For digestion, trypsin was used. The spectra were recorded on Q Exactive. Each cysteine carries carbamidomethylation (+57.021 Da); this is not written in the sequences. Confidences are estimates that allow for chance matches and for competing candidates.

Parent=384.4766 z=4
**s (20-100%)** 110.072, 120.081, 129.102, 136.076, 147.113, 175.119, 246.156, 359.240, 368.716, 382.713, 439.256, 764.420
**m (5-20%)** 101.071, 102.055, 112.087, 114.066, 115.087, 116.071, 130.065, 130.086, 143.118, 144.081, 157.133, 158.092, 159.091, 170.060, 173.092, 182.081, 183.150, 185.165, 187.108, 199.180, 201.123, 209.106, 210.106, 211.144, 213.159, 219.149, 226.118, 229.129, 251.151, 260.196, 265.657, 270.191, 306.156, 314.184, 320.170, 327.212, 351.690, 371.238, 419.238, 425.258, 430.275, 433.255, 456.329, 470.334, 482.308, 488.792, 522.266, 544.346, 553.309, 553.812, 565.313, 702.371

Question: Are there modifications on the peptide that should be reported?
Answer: No, nothing to report.

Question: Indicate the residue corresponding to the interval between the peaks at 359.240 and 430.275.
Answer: Peak-to-peak difference 71.035; matches alanine (A), residue mass 71.037.

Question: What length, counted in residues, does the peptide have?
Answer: Number of residues: 13.

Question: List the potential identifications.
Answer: YRLPPHLVEALAR (prob. 99%)

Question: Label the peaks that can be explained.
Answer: {"y1": 175.119, "y2": 246.156, "y3": 359.240, "y4": 430.275, "b2": 320.170, "b3": 433.255, "b4++": 265.657, "b5++": 314.184, "b6": 764.420, "b6++": 382.713, "b7++": 439.256, "b8++": 488.792, "b9++": 553.309, "y1-NH3": 158.092, "y2-NH3": 229.129, "LP-CO internal": 183.150, "LV-CO internal": 185.165, "LP internal": 211.144, "LV internal": 213.159, "HL internal": 251.151, "RL internal": 270.191, "immonium E": 102.055, "immonium H": 110.072, "immonium R-NH3": 112.087, "immonium Y": 136.076, "b9++ isotope": 553.812}

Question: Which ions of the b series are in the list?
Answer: b2, b3, b4, b5, b6, b7, b8 and b9.

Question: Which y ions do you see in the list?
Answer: y1, y2, y3 and y4.

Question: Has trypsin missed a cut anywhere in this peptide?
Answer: Missed cleavage count: 1; located after R2.